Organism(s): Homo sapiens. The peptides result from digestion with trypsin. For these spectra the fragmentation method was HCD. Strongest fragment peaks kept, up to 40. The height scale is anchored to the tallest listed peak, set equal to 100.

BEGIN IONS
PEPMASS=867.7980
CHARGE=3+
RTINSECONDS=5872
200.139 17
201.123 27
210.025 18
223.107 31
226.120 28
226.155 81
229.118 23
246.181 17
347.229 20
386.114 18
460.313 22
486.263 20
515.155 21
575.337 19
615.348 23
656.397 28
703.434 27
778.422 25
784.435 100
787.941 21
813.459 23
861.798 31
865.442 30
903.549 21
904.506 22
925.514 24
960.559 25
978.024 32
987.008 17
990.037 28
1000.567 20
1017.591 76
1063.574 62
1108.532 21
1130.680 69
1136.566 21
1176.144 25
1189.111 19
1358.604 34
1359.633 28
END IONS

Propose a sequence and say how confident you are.
YSPKFEIYSENILNSLKDITVK - confident, 99%

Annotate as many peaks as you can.
ion	m/z
SL internal	201.123
a2	223.107
PK internal	226.155
DI internal	229.118
y2	246.181
y3	347.229
y4	460.313
y5	575.337
PKFEI internal	615.348
y6	703.434
y20(3+)	784.435
precursor-H2O(3+)	861.798
b7	865.442
y8	903.549
y16(2+)	925.514
y17(2+)	990.037
y9-NH3	1000.567
y9	1017.591
y18(2+)	1063.574
y10	1130.680
y20(2+)	1176.144